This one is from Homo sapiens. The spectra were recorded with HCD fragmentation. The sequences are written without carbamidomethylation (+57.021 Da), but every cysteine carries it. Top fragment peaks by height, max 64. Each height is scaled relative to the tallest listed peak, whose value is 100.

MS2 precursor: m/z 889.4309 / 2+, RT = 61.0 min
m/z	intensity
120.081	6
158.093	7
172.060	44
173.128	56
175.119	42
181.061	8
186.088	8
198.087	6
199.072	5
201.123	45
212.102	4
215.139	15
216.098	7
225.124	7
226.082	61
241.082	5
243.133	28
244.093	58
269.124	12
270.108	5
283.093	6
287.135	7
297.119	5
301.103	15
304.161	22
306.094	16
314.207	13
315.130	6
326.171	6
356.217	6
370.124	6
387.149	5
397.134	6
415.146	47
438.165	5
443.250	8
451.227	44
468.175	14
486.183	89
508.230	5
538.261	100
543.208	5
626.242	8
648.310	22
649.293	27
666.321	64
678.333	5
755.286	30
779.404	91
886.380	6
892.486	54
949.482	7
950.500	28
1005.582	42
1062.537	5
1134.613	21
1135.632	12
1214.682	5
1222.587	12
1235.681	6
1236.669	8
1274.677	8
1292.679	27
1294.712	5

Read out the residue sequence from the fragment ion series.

Precursor at m/z 889.4309 and 2+, hence neutral mass 1776.847 Da.

y series, read from the C-terminus, starting from water plus a proton (19.018):
y1 175.119: +156.101 = R
y2 304.161: +129.042 = E
y3 451.227: +147.066 = F
y4 538.261: +87.034 = S
y5 666.321: +128.060 = Q
y6 779.404: +113.083 = L/I
y7 892.486: +113.082 = L/I
y8 1005.582: +113.096 = L/I
y9 1134.613: +129.031 = E
y11 1292.679: +158.066 = perhaps A + S, or G + T (order unknown)
Step from the last y ion to MH+: 485.18 = a stretch of undetermined residues

b series, read from the N-terminus, beginning at a proton (1.007):
b? 172.060: +171.053 = perhaps G + N (order unknown)
b? 301.103: +129.043 = E
b? 415.146: +114.043 = N
b? 486.183: +71.037 = A
b? 543.208: +57.025 = G
b? 886.380: +343.172 = a stretch of undetermined residues

Joining the ladders at b 543.208 and y 1134.613: 101.04 = T

These singly charged ions give only part of the sequence: [171.053 Da]ENAGTELLLQSFER. L is written for L/I.

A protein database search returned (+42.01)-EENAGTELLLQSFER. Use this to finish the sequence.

171.053: (+42.01)-E, 171.053 by calculation
Its calculated mass is 1776.853 Da, and the precursor gives 1776.847.

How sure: very strong
Marked peaks:
175.119	y1
304.161	y2
451.227	y3
538.261	y4
666.321	y5
779.404	y6
892.486	y7
1005.582	y8
1134.613	y9
1292.679	y11
172.060	b1
301.103	b2
415.146	b3
486.183	b4
543.208	b5
886.380	b8
158.093	y1-NH3
287.135	y2-NH3
648.310	y5-H2O
649.293	y5-NH3
1274.677	y11-H2O
283.093	b2-H2O
397.134	b3-H2O
468.175	b4-H2O
626.242	b6-H2O
755.286	b7-H2O
1222.587	b11-H2O
387.149	a3
186.088	internal-NA
198.087	internal-QS-H2O
215.139	internal-EL-CO
216.098	internal-QS
225.124	internal-EL-H2O
226.082	internal-EN-H2O
243.133	internal-EL
244.093	internal-EN
297.119	internal-ENA-H2O
315.130	internal-ENA
356.217	internal-ELL
120.081	immonium F